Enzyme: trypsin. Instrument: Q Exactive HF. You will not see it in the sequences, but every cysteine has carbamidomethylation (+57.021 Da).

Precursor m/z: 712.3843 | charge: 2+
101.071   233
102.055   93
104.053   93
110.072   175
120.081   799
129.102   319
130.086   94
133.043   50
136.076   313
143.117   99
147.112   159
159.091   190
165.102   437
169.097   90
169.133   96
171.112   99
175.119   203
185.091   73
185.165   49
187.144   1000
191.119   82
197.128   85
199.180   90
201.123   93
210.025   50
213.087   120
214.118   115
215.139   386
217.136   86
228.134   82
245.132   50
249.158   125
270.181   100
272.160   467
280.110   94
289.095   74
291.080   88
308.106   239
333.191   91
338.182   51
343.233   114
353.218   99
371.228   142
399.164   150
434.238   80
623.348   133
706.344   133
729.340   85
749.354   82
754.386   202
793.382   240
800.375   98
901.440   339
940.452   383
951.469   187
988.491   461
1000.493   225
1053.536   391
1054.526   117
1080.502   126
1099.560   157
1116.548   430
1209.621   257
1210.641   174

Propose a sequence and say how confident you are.
TIGVLFSGNTTWK (near certain, 99%)

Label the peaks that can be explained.
imm(F) 120.081; y(1)-H2O+ 129.102; y(1)-NH3+ 130.086; internal IG-CO 143.117; y(1)+ 147.112; imm(W) 159.091; internal IG 171.112; a(2)+ 187.144; b(2)-H2O+ 197.128; b(2)+ 215.139; internal IGV 270.181; b(3)+ 272.160; y(2)+ 333.191; a(4)+ 343.233; b(4)-H2O+ 353.218; b(4)+ 371.228; y(3)+ 434.238; y(6)+ 706.344; y(7)+ 793.382; y(8)+ 940.452; y(9)+ 1053.536; y(11)+ 1209.621

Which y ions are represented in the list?
y1, y2, y3, y6, y7, y8, y9 and y11.

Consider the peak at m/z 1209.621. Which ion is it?
What appears at m/z 1209.621 is y(11)+, namely the last 11 residues (GVLFSGNTTWK), charge 1+.

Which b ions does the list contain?
b2, b3 and b4.

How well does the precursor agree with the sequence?
Since the calculated m/z is 712.3826, the error works out to +2.3 ppm.